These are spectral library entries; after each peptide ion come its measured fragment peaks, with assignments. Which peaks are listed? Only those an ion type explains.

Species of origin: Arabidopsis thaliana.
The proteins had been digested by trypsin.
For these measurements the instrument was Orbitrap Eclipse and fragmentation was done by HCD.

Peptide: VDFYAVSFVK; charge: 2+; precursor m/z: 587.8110
m/z 1075.55 intensité 326 [y(9)]
m/z 960.51 intensité 454 [y(8)]
m/z 813.45 intensité 457 [y(7)]
m/z 650.39 intensité 824 [y(6)]
m/z 596.27 intensité 47 [b(5)]
m/z 579.35 intensité 305 [y(5)]
m/z 480.28 intensité 385 [y(4)]
m/z 426.16 intensité 79 [int. DFY]
m/z 405.21 intensité 62 [int. AVSF]
m/z 393.25 intensité 109 [y(3)]
m/z 382.18 intensité 121 [int. FYA]
m/z 362.17 intensité 154 [b(3)]
m/z 334.17 intensité 126 [a(3)]
m/z 311.14 intensité 175 [int. FY]
m/z 283.14 intensité 285 [int. FY-CO]
m/z 246.18 intensité 168 [y(2)]
m/z 235.11 intensité 260 [int. YA]
m/z 215.10 intensité 507 [b(2)]
m/z 187.11 intensité 370 [a(2)]
m/z 147.11 intensité 142 [y(1)]
m/z 136.07 intensité 266 [imm. Y]
m/z 130.09 intensité 83 [y(1)-NH3]
m/z 129.10 intensité 94 [y(1)-H2O]
m/z 120.08 intensité 999 [imm. F]
Confidence: 0.99

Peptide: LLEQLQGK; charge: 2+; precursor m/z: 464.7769
m/z 815.46 intensité 163 [y(7)]
m/z 702.38 intensité 444 [y(6)]
m/z 684.36 intensité 133 [y(6)-H2O]
m/z 573.34 intensité 71 [y(5)]
m/z 445.28 intensité 173 [y(4)]
m/z 371.19 intensité 81 [int. LEQ]
m/z 332.19 intensité 131 [y(3)]
m/z 315.16 intensité 80 [y(3)-NH3]
m/z 314.18 intensité 62 [y(3)-H2O]
m/z 258.11 intensité 75 [int. EQ]
m/z 227.18 intensité 119 [b(2)]
m/z 204.13 intensité 125 [y(2)]
m/z 199.18 intensité 605 [a(2)]
m/z 129.10 intensité 74 [y(1)-H2O]
m/z 102.05 intensité 55 [imm. E]
m/z 101.07 intensité 73 [imm. Q]
m/z 86.10 intensité 999 [imm. L/I]
m/z 84.08 intensité 86 [imm. K-NH3]
Confidence: 0.99

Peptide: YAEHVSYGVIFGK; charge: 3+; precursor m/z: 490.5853
m/z 907.40 intensité 88 [b(8)]
m/z 870.47 intensité 184 [y(8)]
m/z 687.31 intensité 81 [b(6)]
m/z 669.30 intensité 95 [b(6)-H2O]
m/z 620.38 intensité 162 [y(6)]
m/z 563.36 intensité 65 [y(5)]
m/z 553.80 intensité 71 [y(10)++]
m/z 501.21 intensité 113 [b(4)]
m/z 464.29 intensité 211 [y(4)]
m/z 351.20 intensité 385 [y(3)]
m/z 338.15 intensité 149 [int. AEH]
m/z 267.11 intensité 108 [int. EH]
m/z 207.11 intensité 86 [a(2)]
m/z 204.13 intensité 276 [y(2)]
m/z 186.12 intensité 68 [y(2)-H2O]
m/z 147.11 intensité 109 [y(1)]
m/z 136.07 intensité 999 [imm. Y]
m/z 130.09 intensité 80 [y(1)-NH3]
m/z 129.10 intensité 96 [y(1)-H2O]
m/z 120.08 intensité 189 [imm. F]
m/z 110.07 intensité 125 [imm. H]
Confidence: 0.99

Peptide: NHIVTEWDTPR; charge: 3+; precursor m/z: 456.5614
m/z 694.36 intensité 148 [b(6)]
m/z 676.34 intensité 187 [b(6)-H2O]
m/z 674.33 intensité 400 [y(5)]
m/z 547.30 intensité 371 [b(5)-H2O]
m/z 488.24 intensité 853 [y(4)]
m/z 470.23 intensité 268 [y(4)-H2O]
m/z 464.26 intensité 429 [b(4)]
m/z 373.22 intensité 597 [y(3)]
m/z 365.19 intensité 679 [b(3)]
m/z 329.15 intensité 288 [y(5)-NH3++]
m/z 272.17 intensité 280 [y(2)]
m/z 255.15 intensité 178 [y(2)-NH3]
m/z 252.11 intensité 796 [b(2)]
m/z 175.12 intensité 588 [y(1)]
m/z 159.09 intensité 999 [imm. W]
m/z 102.05 intensité 278 [imm. E]
Confidence: 0.99